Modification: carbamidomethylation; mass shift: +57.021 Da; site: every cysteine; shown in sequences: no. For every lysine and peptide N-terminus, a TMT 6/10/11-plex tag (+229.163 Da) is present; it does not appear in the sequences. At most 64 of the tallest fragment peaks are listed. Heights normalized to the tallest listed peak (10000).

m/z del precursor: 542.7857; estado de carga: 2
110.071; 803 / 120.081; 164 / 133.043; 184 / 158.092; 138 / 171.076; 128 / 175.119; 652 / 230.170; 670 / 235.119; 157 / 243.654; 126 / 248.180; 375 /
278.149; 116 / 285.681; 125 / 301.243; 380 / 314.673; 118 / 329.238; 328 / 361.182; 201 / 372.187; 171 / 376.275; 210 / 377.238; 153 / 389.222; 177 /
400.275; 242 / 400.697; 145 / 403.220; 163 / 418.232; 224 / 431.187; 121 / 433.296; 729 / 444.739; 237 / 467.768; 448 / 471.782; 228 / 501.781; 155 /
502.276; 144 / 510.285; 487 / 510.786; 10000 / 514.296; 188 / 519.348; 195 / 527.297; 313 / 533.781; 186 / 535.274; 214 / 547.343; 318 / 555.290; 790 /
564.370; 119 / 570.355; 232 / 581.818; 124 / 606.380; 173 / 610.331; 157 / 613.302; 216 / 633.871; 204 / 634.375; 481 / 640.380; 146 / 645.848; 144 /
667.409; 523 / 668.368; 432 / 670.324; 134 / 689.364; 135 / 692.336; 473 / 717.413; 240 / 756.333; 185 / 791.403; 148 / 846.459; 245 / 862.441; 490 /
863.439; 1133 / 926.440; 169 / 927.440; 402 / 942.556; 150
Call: VAFSM(+15.99)ER [90%]
Modified residues: oxidation on M5; Calculated monoisotopic mass: 1083.5586 Da; Precursor mass error: -1.6 ppm; Share of listed intensity explained: 54%; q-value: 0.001; Organism: Chaetomium thermophilum; Residues whose order the peaks leave open: M5-E6
Ions assigned: imm F (120.081), y1-NH3+ (158.092), y1+ (175.119), intact tag (230.170), a1+ (301.243), b1+ (329.238), b2+ (400.275), parent-CH4SO++ (510.786), a3+ (519.348), parent-H2O++ (533.781), b3+ (547.343), a4+ (606.380), b4+ (634.375), y6-CH4SO+ (692.336), b5-CH4SO+ (717.413), y6+ (756.333), b6-CH4SO+ (846.459)

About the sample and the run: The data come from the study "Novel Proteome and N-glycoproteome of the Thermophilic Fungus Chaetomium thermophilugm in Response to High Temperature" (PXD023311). Material from Thermochaetoides thermophila was analysed. Conditions of this sample: strain: CGMCC 3.17990; material: mycelium; medium: CCM medium; time: 3 days growth; temperature: 30, 50 and 55 °C mixed in one TMT set; fraction: 5. Proteins were cut into peptides with trypsin. Setup: Q Exactive Plus, HCD.